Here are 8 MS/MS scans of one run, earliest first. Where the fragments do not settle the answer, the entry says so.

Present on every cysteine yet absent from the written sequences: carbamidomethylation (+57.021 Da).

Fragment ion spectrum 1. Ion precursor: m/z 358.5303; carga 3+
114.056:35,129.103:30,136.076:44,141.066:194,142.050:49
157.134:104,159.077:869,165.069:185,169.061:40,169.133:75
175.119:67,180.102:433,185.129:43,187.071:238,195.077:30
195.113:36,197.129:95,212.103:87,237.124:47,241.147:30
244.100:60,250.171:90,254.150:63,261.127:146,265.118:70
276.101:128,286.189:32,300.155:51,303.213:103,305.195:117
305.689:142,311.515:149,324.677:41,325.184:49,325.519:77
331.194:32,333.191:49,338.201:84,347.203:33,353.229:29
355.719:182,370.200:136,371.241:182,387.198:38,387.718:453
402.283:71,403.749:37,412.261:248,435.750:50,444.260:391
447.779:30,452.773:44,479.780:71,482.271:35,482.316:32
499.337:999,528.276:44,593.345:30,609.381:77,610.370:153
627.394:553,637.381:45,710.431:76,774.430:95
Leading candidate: DALM[Oxidation]QPVRK - very high, 99%
Ions assigned: 129.103 -> y(1)-H2O, 157.134 -> internal AL-CO, 159.077 -> a(2), 169.061 -> b(2)-H2O, 169.133 -> internal PV-CO, 185.129 -> internal AL, 187.071 -> b(2), 197.129 -> internal PV, 250.171 -> y(4) 2+, 261.127 -> internal LM[Oxidation], 276.101 -> internal M[Oxidation]Q, 286.189 -> y(2)-NH3, 300.155 -> b(3), 303.213 -> y(2), 305.689 -> y(5)-NH3 2+, 325.184 -> internal QPV, 353.229 -> internal PVR, 355.719 -> y(6)-CH4SO 2+, 387.718 -> y(6) 2+, 402.283 -> y(3), 412.261 -> y(7)-CH4SO 2+, 435.750 -> y(7)-NH3 2+, 444.260 -> y(7) 2+, 447.779 -> y(8)-CH4SO 2+, 479.780 -> y(8) 2+, 499.337 -> y(4), 610.370 -> y(5)-NH3, 627.394 -> y(5), 710.431 -> y(6)-CH4SO, 774.430 -> y(6)

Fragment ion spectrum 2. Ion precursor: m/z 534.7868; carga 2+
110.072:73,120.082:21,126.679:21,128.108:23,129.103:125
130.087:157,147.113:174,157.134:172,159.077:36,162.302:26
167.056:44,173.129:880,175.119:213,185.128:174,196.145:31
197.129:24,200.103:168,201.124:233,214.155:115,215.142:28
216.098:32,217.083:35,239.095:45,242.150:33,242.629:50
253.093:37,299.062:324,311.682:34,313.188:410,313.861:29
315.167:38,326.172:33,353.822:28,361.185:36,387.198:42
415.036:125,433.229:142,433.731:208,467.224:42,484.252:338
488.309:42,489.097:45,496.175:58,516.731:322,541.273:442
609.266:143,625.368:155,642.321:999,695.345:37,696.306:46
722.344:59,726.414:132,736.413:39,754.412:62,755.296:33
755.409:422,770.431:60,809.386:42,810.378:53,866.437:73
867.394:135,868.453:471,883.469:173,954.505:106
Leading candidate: IAQITGPPDR isolated at M+1 - high, 90%
Ions assigned: 157.134 -> a(2), 159.077 -> internal TG, 175.119 -> y(1), 185.128 -> b(2), 200.103 -> internal AQ, 214.155 -> internal QI-CO, 242.150 -> internal QI, 313.188 -> b(3), 387.198 -> y(3), 433.229 -> y(8)-H2O 2+, 433.731 -> y(8)-H2O 2+ isotope, 467.224 -> y(4)-NH3, 484.252 -> y(4), 541.273 -> y(5), 642.321 -> y(6), 755.409 -> y(7), 866.437 -> y(8)-NH3, 883.469 -> y(8), 954.505 -> y(9)

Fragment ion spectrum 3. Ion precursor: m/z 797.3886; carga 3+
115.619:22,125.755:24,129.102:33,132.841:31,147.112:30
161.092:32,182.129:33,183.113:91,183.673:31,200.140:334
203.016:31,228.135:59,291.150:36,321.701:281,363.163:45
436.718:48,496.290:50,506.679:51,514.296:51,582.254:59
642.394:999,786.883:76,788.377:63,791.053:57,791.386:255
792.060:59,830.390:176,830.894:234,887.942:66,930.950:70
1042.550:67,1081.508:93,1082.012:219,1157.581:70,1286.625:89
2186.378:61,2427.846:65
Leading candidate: QVTSNSLSGTQEDGLDDPRLEK isolated at M+1 - high, 90%
Ions assigned: 129.102 -> y(1)-H2O, 147.112 -> y(1), 200.140 -> a(2), 228.135 -> b(2), 321.701 -> y(5) 2+, 496.290 -> internal PRLE, 642.394 -> y(5), 786.883 -> y(14) 2+, 791.053 -> prec-H2O 3+, 791.386 -> prec-NH3 3+, 830.390 -> y(15) 2+, 830.894 -> y(15) 2+ isotope, 1042.550 -> y(9), 1081.508 -> y(20) 2+, 1082.012 -> y(20) 2+ isotope, 1157.581 -> y(10), 1286.625 -> y(11)

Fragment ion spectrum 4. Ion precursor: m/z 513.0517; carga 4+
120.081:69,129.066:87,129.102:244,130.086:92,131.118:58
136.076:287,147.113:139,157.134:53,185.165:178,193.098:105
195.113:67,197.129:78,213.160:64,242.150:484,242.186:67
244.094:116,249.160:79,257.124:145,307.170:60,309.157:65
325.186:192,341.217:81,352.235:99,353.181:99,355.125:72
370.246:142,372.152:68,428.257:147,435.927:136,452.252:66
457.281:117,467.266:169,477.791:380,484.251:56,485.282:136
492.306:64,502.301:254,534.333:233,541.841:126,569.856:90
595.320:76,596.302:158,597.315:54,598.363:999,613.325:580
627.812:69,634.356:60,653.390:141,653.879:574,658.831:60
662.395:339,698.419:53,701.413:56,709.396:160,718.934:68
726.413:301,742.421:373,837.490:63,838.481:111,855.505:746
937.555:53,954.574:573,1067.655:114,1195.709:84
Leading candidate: KLQN[Deamidated]QLQGAIVIERPNVK - moderate, 75% / KLQNQ[Deamidated]LQGAIVIERPNVK - very low, 25%
The doubt is over which residue is modified.
Ions assigned, assuming the first: 129.066 -> internal GA, 129.102 -> y(1)-H2O, 130.086 -> y(1)-NH3, 147.113 -> y(1), 185.165 -> internal IV-CO, 213.160 -> internal IV, 242.150 -> internal LQ, 242.186 -> b(2), 244.094 -> internal QN[Deamidated], 257.124 -> internal QGA, 307.170 -> b(5) 2+, 341.217 -> internal GAIV, 352.235 -> b(3)-H2O, 370.246 -> b(3), 372.152 -> internal QN[Deamidated]Q, 428.257 -> y(7) 2+, 457.281 -> y(4), 467.266 -> b(4)-H2O, 477.791 -> y(8) 2+, 534.333 -> y(9) 2+, 569.856 -> y(10) 2+, 595.320 -> b(5)-H2O, 596.302 -> b(5)-NH3, 598.363 -> y(11) 2+, 653.390 -> y(12)-H2O 2+, 653.879 -> y(12)-NH3 2+, 662.395 -> y(12) 2+, 698.419 -> a(6), 709.396 -> b(6)-NH3, 718.934 -> y(13) 2+, 726.413 -> b(6), 742.421 -> y(6), 837.490 -> y(7)-H2O, 838.481 -> y(7)-NH3, 855.505 -> y(7), 937.555 -> y(8)-NH3, 954.574 -> y(8), 1067.655 -> y(9), 1195.709 -> y(11)

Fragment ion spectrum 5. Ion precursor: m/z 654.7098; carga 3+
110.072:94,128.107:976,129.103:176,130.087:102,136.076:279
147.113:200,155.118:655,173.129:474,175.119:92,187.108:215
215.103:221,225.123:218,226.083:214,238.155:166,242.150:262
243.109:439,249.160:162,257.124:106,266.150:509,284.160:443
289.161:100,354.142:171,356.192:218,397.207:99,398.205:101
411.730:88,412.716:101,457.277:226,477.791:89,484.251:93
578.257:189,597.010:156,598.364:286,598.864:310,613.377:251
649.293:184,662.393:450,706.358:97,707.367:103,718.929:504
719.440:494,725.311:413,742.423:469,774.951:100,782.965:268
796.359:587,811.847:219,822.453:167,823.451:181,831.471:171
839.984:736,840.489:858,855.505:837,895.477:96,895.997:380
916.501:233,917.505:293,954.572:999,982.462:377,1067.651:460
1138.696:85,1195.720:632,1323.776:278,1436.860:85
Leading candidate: [Acetyl]-LQNQLQGAIVIERPNVK - very high, 99%
Ions assigned: 128.107 -> a(1), 129.103 -> y(1)-H2O, 130.087 -> y(1)-NH3, 147.113 -> y(1), 242.150 -> internal QL, 243.109 -> internal QN, 257.124 -> internal QGA, 266.150 -> b(2)-H2O, 284.160 -> b(2), 356.192 -> internal NQL, 398.205 -> b(3), 457.277 -> y(4), 477.791 -> y(8) 2+, 484.251 -> internal QNQL, 598.364 -> y(11) 2+, 598.864 -> y(11) 2+ isotope, 613.377 -> y(5), 662.393 -> y(12) 2+, 718.929 -> y(13) 2+, 742.423 -> y(6), 782.965 -> y(14) 2+, 831.471 -> y(15)-NH3 2+, 839.984 -> y(15) 2+, 840.489 -> y(15) 2+ isotope, 855.505 -> y(7), 954.572 -> y(8), 1067.651 -> y(9), 1138.696 -> y(10), 1195.720 -> y(11), 1323.776 -> y(12), 1436.860 -> y(13)

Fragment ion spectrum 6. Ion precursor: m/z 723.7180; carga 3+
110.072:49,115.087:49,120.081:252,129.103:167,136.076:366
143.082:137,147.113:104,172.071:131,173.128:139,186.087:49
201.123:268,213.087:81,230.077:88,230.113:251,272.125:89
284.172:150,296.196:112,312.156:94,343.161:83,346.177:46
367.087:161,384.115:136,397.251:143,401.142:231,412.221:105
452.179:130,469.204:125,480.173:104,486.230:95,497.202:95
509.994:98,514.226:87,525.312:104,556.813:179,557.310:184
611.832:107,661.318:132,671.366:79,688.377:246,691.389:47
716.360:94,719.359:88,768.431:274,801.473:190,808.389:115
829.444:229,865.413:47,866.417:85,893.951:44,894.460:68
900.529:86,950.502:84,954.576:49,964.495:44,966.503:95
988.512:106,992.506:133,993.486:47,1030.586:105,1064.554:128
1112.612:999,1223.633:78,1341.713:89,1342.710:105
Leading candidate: GNNDILSITQPDVIYQIHK isolated at M+1 - high, 90%
Ions assigned: 110.072 -> imm(H), 129.103 -> y(1)-H2O, 136.076 -> imm(Y), 147.113 -> y(1), 172.071 -> b(2), 173.128 -> internal LS-CO, 201.123 -> internal LS, 213.087 -> internal PD, 230.077 -> internal ND, 230.113 -> internal TQ, 284.172 -> y(2), 312.156 -> internal PDV, 343.161 -> internal NDI, 384.115 -> b(4)-NH3, 397.251 -> y(3), 401.142 -> b(4), 486.230 -> a(5), 497.202 -> b(5)-NH3, 514.226 -> b(5), 525.312 -> y(4), 556.813 -> y(9) 2+, 557.310 -> y(9) 2+ isotope, 611.832 -> y(10)-H2O 2+, 671.366 -> y(11) 2+, 688.377 -> y(5), 716.360 -> internal PDVIYQ, 900.529 -> y(7), 1112.612 -> y(9), 1223.633 -> y(10)-NH3, 1341.713 -> y(11), 1342.710 -> y(11) isotope

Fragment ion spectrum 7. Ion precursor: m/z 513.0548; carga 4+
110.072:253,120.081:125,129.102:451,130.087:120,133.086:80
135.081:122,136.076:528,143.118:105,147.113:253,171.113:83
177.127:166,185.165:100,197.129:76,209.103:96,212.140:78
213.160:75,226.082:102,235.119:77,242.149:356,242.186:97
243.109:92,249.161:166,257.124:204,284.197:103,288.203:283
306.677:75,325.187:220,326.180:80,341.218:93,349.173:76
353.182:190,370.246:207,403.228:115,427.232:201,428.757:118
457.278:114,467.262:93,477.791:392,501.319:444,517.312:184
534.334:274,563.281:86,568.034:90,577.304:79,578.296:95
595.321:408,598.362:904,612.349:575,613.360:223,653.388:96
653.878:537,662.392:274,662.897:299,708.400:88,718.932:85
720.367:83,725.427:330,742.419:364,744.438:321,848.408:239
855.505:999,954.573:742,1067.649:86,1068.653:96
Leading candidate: KLQNQLQGAIVIERPNVK isolated at M+1 - high, 90%
Ions assigned: 129.102 -> y(1)-H2O, 130.087 -> y(1)-NH3, 147.113 -> y(1), 185.165 -> internal IV-CO, 213.160 -> internal IV, 242.149 -> internal LQ, 242.186 -> b(2), 243.109 -> internal QN, 257.124 -> internal QGA, 284.197 -> internal AIV, 306.677 -> b(5) 2+, 341.218 -> internal GAIV, 370.246 -> b(3), 427.232 -> internal QLQG, 457.278 -> y(4), 467.262 -> b(4)-NH3, 477.791 -> y(8) 2+, 534.334 -> y(9) 2+, 595.321 -> b(5)-NH3, 598.362 -> y(11) 2+, 612.349 -> b(5), 653.388 -> y(12)-H2O 2+, 653.878 -> y(12)-NH3 2+, 662.392 -> y(12) 2+, 662.897 -> y(12) 2+ isotope, 708.400 -> b(6)-NH3, 718.932 -> y(13) 2+, 725.427 -> b(6), 742.419 -> y(6), 855.505 -> y(7), 954.573 -> y(8), 1067.649 -> y(9), 1068.653 -> y(9) isotope

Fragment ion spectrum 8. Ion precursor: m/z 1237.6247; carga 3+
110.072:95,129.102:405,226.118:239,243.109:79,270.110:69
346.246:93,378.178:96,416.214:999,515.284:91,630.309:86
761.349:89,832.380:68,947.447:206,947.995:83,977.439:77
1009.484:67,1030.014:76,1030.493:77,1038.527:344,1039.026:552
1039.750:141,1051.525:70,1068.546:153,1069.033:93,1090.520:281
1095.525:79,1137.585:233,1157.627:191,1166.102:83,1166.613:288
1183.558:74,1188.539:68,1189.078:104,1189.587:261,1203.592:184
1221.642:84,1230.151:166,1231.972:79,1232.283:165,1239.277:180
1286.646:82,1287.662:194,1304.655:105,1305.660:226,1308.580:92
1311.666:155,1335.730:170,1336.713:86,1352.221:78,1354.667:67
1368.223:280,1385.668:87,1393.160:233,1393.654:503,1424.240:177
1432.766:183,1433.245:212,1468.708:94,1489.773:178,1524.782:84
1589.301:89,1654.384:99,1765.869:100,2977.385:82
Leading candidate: AGNYEEALQLYQHAVQYFLHVVKYEAQGDKAK - high, 90%
Ions assigned: 110.072 -> imm(H), 129.102 -> y(1)-H2O, 243.109 -> b(3), 346.246 -> y(3), 1009.484 -> y(9), 1137.585 -> y(10), 1166.102 -> y(20) 2+, 1221.642 -> y(21)-NH3 2+, 1230.151 -> y(21) 2+, 1231.972 -> prec-NH3 3+, 1287.662 -> b(22) 2+, 1311.666 -> y(22) 2+, 1335.730 -> y(12), 1368.223 -> y(23) 2+, 1424.240 -> b(24)-H2O 2+, 1433.245 -> b(24) 2+

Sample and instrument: The sample material stems from Homo sapiens. The peptides result from digestion with trypsin. MS2 fragmentation method: HCD.